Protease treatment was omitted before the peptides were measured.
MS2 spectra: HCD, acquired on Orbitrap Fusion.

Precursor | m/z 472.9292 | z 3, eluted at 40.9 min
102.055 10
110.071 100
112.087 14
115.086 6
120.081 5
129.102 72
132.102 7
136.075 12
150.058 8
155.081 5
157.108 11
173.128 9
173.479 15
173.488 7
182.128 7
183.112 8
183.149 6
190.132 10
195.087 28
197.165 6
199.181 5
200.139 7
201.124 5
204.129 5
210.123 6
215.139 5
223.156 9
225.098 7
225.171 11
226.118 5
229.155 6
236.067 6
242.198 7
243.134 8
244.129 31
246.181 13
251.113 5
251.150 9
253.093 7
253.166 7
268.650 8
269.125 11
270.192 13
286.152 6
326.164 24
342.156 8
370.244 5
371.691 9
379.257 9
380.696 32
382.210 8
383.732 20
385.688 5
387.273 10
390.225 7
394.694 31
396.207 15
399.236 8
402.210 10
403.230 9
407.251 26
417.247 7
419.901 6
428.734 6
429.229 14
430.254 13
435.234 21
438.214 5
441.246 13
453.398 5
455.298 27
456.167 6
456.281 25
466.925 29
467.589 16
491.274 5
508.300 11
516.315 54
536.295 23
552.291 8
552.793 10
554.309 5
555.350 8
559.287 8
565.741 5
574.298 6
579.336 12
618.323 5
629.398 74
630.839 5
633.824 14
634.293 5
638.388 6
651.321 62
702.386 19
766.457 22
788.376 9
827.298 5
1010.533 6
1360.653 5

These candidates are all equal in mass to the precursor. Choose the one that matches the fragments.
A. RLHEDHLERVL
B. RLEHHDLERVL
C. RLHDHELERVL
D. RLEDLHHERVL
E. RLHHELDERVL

Final answer: A, RLHEDHLERVL. b and y ion matches: 19 for A, 13 for B, 12 for C, 7 for D and 9 for E.

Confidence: 0.99
Explained peaks:
| m/z | ion |
|---|---|
| 110.071 | immonium H |
| 629.398 | y5 |
| 651.321 | b5 |
| 516.315 | y4 |
| 394.694 | b6++ |
| 466.925 | precursor-H2O+++ |
| 407.251 | b3 |
| 326.164 | b5++ |
| 536.295 | b4 |
| 766.457 | y6 |
| 383.732 | y6++ |
| 112.087 | immonium R-NH3 |
| 441.246 | y7++ |
| 270.192 | b2 |
| 508.300 | a4 |
| 102.055 | immonium E |
| 387.273 | y3 |
| 788.376 | b6 |
| 379.257 | a3 |
| 251.150 | int LH |
| 223.156 | int LH-CO |
| 268.650 | b4++ |
| 243.134 | int LE |
| 399.236 | int LER |
| 390.225 | b3-NH3 |
| 253.093 | int DH |
| 242.198 | a2 |
| 253.166 | b2-NH3 |
| 225.098 | int DH-CO |
| 132.102 | y1 |
| 1010.533 | y8 |
| 286.152 | int ER |
| 574.298 | y9++ |
| 370.244 | y3-NH3 |
| 385.688 | b6-H2O++ |
| 204.129 | b3++ |
| 630.839 | y10++ |
| 215.139 | int LE-CO |
| 634.293 | b5-NH3 |